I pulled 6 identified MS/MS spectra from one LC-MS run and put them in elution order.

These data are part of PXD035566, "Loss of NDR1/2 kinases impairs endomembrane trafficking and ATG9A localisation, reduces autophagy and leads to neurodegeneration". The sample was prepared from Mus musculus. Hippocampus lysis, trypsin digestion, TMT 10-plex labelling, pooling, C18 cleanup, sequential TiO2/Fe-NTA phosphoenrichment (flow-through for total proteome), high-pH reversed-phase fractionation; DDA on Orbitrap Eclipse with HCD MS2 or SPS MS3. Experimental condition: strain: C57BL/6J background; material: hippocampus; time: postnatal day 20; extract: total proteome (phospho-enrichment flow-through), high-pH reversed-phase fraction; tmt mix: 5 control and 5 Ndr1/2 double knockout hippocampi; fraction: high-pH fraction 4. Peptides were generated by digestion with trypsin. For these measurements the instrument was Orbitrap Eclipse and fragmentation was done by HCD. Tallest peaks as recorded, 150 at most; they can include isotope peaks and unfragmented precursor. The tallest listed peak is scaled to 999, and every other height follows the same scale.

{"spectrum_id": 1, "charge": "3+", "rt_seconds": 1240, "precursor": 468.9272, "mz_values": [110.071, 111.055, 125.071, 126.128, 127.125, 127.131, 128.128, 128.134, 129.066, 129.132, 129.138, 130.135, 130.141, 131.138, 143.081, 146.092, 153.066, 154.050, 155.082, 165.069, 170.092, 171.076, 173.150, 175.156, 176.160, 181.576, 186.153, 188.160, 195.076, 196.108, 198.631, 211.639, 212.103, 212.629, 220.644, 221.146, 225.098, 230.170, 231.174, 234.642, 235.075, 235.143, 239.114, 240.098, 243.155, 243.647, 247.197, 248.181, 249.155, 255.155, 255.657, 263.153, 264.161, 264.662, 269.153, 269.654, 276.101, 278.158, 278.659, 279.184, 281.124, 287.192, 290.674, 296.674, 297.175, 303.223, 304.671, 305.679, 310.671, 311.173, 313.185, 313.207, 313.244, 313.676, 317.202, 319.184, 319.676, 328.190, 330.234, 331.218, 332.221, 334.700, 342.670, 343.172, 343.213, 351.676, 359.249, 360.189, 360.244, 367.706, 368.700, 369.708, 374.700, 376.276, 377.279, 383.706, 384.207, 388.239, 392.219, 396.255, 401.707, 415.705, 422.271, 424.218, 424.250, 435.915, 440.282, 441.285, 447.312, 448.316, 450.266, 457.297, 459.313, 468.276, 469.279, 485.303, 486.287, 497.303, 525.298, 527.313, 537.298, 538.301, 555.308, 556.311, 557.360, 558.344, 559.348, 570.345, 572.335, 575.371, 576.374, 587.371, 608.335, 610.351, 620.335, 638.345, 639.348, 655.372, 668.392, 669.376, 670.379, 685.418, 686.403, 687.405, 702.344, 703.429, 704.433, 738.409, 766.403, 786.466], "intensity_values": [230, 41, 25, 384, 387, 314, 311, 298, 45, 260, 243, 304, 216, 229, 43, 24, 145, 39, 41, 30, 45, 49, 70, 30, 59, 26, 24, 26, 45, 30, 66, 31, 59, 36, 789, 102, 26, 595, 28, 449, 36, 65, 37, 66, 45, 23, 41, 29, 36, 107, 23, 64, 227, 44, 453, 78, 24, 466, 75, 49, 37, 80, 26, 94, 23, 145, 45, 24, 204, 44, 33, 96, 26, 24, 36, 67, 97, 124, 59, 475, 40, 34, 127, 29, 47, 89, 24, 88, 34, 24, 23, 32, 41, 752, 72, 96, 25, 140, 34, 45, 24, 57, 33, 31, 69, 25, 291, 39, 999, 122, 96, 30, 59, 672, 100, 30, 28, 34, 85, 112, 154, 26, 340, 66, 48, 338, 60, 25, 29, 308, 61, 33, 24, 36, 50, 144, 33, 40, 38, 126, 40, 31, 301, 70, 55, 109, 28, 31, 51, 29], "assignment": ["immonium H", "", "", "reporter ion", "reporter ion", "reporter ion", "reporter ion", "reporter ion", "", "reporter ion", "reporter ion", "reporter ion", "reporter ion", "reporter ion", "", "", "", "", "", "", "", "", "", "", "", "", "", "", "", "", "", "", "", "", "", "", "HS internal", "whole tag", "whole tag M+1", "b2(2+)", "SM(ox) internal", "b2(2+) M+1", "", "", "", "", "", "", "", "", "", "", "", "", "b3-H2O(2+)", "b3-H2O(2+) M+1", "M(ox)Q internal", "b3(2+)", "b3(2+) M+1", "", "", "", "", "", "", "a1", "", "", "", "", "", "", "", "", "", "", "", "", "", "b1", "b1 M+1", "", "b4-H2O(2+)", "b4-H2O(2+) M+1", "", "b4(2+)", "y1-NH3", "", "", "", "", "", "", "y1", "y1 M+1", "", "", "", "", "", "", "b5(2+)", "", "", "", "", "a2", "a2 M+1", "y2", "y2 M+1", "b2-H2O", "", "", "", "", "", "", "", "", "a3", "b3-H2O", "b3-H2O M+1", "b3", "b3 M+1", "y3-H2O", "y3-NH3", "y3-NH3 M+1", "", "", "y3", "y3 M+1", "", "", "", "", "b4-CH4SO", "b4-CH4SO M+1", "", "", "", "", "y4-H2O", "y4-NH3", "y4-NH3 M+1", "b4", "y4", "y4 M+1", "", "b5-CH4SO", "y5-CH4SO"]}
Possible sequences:
- (tmt)-THSM(ox)QQAK(tmt): confident, 99%

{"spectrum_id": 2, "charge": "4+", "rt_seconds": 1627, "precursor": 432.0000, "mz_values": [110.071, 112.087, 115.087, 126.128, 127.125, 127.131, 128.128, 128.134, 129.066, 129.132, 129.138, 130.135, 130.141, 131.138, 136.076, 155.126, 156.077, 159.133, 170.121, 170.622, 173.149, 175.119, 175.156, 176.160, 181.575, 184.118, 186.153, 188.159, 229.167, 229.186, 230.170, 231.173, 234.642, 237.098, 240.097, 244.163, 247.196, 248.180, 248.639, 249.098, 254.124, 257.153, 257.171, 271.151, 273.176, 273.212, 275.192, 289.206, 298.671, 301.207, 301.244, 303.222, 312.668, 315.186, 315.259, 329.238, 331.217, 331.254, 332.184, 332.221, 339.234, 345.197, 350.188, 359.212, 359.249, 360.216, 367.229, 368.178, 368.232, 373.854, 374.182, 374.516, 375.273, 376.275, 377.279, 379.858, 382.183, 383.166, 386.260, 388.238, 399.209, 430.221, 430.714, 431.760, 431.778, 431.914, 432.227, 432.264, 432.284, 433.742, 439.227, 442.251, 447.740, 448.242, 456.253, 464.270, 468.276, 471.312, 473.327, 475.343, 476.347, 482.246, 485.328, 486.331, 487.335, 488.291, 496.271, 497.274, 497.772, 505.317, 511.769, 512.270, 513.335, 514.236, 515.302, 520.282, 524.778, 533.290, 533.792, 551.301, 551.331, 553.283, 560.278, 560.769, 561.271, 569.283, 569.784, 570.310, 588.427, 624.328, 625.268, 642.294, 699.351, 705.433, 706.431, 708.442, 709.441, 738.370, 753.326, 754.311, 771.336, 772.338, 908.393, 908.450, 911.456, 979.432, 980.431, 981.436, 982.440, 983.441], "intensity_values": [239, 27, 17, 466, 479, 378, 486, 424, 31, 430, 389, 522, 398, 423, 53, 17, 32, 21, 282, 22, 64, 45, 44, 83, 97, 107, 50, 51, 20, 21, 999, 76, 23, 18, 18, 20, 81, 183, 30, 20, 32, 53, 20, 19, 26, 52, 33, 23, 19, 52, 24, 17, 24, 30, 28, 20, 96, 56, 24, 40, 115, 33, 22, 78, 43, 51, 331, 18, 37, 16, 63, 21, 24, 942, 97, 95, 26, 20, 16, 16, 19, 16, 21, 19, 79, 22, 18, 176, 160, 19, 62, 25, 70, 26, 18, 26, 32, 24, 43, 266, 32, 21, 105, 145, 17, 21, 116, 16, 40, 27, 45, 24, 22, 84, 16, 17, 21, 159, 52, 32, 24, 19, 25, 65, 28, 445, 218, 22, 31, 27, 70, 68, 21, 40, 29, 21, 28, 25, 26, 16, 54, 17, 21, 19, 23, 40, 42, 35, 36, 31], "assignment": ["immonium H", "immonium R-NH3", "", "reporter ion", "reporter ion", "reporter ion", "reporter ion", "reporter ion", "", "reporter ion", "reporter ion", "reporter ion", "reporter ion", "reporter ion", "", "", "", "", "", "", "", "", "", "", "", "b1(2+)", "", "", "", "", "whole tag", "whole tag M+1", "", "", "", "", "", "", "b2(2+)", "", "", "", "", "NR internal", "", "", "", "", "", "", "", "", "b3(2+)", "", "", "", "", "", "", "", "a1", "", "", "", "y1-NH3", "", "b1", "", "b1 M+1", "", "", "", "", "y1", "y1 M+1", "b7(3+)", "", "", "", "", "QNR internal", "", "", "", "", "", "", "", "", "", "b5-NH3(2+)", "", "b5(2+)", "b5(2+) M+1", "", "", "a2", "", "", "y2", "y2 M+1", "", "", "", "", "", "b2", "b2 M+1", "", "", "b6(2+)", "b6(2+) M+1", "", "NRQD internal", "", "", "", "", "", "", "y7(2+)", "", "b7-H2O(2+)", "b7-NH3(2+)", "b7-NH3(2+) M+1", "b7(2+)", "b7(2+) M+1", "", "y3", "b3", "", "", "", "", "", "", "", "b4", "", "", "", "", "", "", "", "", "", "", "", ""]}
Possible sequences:
- (tmt)-HEQNRQDLVK(tmt): confident, 99%

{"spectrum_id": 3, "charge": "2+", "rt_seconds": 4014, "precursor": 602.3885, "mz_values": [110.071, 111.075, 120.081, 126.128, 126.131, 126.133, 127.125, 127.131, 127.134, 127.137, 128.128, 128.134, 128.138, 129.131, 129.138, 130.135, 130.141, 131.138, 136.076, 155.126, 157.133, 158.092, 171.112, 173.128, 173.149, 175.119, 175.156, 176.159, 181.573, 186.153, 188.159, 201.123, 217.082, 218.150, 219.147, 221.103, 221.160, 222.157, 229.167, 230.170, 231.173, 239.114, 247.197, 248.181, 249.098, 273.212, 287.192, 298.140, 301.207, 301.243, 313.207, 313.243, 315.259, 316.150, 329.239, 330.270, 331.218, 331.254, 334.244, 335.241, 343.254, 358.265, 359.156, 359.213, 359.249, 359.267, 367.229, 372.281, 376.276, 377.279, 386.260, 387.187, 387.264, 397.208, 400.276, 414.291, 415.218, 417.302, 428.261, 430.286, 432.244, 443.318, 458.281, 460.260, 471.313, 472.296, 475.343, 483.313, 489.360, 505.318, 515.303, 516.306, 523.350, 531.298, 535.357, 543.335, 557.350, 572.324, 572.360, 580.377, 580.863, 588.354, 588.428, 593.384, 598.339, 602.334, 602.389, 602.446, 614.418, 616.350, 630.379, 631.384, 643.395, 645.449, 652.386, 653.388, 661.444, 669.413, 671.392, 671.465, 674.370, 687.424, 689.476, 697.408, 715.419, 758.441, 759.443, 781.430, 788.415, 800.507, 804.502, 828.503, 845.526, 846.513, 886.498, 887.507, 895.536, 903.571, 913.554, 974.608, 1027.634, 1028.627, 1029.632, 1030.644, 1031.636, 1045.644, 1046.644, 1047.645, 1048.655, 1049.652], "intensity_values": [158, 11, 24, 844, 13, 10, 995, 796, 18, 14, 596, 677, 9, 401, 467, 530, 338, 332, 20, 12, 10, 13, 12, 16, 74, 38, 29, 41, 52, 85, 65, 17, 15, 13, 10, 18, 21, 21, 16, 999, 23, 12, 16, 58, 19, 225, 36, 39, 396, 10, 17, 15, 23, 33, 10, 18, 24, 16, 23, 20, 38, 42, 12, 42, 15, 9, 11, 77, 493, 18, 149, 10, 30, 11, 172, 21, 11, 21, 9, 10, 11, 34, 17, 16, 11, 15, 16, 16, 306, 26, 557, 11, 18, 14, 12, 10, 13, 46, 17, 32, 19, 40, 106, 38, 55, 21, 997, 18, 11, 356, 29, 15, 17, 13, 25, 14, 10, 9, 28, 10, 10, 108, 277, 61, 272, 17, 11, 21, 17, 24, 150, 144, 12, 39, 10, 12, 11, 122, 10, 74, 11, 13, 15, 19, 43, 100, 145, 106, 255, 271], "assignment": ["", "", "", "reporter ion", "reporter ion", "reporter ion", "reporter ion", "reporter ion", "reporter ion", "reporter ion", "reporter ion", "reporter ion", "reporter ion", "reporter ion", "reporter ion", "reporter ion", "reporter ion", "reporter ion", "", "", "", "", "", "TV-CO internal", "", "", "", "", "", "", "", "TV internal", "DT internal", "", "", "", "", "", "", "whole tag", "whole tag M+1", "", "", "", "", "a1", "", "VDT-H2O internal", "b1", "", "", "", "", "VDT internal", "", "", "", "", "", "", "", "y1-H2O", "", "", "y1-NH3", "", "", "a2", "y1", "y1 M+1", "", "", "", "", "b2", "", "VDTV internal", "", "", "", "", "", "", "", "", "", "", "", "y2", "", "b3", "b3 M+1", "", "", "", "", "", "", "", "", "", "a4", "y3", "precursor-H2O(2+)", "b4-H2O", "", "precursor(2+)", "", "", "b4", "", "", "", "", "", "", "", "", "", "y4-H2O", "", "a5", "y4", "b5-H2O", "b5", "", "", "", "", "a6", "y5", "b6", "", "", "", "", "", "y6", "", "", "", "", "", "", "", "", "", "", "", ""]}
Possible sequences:
- (tmt)-AVDTVLK(tmt): confident, 99%

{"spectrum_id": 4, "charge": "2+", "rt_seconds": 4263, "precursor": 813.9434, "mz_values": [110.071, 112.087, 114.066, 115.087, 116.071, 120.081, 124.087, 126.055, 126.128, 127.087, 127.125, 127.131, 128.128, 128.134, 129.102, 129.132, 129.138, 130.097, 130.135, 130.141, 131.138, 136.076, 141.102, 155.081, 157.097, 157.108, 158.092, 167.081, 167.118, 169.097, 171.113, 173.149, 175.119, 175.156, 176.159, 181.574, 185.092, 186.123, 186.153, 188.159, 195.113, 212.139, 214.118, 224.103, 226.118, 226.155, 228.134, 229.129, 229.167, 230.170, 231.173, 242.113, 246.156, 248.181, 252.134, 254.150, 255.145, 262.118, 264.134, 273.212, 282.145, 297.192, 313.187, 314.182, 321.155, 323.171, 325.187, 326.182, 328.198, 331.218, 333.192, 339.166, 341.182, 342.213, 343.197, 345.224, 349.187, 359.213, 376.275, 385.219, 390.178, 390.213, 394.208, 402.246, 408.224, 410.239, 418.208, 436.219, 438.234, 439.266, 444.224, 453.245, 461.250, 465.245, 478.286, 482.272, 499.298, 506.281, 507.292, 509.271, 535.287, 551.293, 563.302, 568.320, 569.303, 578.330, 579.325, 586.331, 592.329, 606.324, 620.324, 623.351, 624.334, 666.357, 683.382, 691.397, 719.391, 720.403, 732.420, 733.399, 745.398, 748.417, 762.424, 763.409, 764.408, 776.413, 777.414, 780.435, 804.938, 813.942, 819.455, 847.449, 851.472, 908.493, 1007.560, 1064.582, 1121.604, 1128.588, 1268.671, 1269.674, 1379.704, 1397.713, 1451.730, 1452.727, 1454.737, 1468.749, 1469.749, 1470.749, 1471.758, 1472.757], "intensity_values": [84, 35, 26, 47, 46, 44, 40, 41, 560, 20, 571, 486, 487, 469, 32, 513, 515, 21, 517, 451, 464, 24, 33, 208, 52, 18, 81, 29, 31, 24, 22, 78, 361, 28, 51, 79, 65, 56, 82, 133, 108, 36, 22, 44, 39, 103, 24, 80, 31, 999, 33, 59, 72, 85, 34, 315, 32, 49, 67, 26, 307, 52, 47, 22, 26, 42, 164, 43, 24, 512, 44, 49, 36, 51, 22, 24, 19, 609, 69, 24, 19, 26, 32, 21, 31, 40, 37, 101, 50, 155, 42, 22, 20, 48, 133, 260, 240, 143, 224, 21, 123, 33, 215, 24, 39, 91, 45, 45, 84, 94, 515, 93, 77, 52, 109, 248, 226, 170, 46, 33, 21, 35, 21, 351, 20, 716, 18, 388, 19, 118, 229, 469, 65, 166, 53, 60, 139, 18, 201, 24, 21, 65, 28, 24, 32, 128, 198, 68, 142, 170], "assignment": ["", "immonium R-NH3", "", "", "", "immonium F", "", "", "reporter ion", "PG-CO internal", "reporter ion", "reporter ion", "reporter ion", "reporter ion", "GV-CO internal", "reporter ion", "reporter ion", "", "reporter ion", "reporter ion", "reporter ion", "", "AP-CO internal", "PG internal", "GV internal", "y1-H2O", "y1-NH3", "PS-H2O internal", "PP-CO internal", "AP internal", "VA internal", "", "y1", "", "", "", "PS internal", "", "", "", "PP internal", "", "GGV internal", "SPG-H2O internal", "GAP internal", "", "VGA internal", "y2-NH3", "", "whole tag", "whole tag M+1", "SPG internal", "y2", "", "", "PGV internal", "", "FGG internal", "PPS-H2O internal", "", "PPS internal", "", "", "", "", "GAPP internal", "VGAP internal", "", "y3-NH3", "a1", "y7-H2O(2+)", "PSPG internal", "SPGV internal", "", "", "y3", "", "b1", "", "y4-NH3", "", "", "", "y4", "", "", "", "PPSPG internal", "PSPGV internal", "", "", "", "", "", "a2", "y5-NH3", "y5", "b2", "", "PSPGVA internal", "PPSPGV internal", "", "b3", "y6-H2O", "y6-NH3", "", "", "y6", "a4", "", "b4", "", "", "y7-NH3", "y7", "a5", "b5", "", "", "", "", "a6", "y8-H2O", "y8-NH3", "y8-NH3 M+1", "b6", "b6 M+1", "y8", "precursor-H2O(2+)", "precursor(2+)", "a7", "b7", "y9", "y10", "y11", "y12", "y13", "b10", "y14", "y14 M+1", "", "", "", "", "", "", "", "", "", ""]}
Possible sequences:
- (tmt)-EFGGVGAPPSPGVAR: confident, 99%

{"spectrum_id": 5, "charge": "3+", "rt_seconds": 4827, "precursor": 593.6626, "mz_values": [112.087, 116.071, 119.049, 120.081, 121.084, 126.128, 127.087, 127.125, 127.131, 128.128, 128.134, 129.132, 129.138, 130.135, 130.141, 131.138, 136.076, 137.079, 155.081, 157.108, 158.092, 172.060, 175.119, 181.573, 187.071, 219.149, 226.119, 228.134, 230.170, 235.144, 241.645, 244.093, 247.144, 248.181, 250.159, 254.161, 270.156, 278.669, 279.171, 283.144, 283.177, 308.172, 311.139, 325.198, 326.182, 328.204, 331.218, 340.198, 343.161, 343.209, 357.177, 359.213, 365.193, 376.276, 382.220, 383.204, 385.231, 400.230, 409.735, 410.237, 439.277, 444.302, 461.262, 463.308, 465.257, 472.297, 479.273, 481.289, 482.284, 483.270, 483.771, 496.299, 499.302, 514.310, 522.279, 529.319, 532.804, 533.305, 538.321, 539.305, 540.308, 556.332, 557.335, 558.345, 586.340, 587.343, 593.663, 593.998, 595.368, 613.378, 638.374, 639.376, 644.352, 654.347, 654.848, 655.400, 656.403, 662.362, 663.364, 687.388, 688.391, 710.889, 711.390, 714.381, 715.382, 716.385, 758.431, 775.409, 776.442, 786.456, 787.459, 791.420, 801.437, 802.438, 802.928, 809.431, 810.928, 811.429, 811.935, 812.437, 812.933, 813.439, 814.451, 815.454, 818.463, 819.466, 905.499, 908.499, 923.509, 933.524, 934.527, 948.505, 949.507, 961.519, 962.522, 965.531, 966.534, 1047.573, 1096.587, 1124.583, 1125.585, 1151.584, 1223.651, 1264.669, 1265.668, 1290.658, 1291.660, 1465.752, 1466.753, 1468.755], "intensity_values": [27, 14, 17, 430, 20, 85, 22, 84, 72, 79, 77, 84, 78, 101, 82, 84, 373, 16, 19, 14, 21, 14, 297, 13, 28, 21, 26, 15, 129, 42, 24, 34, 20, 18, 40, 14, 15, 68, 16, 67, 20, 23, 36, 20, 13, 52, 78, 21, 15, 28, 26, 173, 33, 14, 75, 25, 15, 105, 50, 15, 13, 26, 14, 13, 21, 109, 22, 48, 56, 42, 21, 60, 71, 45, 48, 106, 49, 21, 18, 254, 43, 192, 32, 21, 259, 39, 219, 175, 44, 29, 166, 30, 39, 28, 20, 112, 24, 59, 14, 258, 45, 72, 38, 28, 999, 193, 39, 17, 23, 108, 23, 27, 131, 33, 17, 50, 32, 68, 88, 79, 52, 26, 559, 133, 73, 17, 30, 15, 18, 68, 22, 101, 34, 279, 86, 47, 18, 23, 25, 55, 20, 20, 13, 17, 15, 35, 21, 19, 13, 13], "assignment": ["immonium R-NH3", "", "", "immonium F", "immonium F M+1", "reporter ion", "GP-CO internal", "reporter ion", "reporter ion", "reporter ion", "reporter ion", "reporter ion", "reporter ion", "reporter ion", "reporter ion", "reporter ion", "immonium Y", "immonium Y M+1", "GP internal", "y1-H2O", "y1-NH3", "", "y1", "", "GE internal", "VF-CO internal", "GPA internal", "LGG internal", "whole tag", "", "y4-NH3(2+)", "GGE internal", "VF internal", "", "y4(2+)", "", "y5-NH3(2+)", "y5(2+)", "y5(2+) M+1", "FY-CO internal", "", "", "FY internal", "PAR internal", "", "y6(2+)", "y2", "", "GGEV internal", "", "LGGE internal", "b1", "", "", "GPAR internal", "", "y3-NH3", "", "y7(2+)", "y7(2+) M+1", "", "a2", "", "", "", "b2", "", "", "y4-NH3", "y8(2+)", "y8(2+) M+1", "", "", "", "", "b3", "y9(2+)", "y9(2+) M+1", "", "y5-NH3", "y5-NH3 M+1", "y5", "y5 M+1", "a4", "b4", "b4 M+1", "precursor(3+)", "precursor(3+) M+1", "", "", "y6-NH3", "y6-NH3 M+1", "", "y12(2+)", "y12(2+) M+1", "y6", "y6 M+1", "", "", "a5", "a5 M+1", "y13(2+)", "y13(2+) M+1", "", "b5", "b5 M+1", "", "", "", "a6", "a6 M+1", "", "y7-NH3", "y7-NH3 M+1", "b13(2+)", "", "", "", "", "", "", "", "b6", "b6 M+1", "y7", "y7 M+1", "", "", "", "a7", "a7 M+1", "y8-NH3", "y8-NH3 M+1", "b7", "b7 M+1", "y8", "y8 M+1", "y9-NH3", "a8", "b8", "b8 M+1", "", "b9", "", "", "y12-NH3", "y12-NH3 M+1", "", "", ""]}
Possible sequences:
- (tmt)-ELGGEVFYVGPARR: confident, 99%

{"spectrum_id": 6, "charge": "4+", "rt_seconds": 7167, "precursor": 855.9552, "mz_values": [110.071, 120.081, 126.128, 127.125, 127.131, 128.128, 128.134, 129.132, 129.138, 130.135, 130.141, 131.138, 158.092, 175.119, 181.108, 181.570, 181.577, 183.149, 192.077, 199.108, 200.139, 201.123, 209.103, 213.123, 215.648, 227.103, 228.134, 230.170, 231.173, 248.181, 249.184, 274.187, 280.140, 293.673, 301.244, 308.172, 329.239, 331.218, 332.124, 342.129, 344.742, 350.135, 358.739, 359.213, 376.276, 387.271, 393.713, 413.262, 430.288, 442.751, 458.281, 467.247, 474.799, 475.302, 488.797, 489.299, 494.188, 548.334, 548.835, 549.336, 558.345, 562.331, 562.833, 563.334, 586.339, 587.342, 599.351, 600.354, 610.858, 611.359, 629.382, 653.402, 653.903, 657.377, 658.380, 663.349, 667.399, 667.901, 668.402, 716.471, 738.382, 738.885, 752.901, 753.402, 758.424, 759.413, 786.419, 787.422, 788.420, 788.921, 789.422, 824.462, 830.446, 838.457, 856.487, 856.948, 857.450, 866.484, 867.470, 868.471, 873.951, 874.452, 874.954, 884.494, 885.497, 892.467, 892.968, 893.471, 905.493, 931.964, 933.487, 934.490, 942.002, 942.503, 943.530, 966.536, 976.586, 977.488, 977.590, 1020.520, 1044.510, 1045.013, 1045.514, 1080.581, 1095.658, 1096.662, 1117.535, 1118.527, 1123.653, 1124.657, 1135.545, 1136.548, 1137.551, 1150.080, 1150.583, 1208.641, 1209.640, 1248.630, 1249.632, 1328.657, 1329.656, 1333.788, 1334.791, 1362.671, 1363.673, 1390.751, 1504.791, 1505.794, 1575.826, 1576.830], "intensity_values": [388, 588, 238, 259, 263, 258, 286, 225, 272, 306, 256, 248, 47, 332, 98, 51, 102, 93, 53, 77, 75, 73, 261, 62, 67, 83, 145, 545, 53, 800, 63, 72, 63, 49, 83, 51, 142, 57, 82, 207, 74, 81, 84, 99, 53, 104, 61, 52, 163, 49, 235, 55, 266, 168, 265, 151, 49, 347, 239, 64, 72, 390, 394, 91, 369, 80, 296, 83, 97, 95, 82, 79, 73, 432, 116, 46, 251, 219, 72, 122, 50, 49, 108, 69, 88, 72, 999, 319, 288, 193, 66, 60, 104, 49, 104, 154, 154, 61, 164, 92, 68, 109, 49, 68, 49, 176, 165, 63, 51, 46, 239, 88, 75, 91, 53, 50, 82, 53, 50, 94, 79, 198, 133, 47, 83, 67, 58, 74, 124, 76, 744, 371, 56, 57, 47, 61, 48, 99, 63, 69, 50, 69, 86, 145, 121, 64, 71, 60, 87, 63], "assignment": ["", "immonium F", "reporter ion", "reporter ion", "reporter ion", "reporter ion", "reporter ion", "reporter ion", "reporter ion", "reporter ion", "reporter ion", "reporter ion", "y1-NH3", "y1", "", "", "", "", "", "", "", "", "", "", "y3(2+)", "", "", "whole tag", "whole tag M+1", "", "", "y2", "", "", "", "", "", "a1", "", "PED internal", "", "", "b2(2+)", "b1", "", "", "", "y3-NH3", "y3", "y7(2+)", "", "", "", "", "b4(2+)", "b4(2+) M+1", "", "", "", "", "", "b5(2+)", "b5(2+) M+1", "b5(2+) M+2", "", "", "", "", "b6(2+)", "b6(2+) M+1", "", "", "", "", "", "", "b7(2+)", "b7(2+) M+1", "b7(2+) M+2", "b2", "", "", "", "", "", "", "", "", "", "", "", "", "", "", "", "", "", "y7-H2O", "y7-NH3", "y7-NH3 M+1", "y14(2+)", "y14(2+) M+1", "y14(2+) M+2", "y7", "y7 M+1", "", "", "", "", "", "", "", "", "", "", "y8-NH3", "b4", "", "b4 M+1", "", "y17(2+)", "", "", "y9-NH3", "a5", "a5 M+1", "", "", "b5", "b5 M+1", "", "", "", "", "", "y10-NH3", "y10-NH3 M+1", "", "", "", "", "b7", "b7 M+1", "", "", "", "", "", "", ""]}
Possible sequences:
- (tmt)-EK(tmt)PYFPIPEDC(cam)TFIQNVPLEDRVR: confident, 99%